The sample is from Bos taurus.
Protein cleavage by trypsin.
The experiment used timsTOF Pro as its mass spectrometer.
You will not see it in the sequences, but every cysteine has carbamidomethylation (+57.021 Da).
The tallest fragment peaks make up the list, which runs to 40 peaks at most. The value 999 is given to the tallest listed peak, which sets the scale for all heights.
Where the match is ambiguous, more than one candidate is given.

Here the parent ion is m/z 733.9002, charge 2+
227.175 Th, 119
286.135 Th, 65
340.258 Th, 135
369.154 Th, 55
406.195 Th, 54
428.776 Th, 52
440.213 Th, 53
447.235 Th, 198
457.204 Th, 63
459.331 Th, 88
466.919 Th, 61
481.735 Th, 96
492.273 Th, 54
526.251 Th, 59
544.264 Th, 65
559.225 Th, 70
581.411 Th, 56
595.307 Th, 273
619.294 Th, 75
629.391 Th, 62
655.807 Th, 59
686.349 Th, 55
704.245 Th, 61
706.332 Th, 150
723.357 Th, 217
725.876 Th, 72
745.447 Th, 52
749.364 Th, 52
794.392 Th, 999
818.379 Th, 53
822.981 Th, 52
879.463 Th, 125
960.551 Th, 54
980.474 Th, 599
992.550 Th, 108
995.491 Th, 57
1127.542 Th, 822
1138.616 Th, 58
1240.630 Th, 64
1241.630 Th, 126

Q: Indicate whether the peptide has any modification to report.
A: None.

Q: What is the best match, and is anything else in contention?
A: LLLFWAQGDLYK (0.99)

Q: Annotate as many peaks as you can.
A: y5 at 595.307; y6 at 723.357; y7 at 794.392; y8 at 980.474; y9 at 1127.542; y10 at 1240.630; b2 at 227.175; b3 at 340.258; y6-NH3 at 706.332; y8-H2O++ at 481.735; internal GDL at 286.135; internal LFW at 447.235

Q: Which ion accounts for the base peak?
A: It is y7 at m/z 794.392: the last 7 residues (AQGDLYK), charge 1+.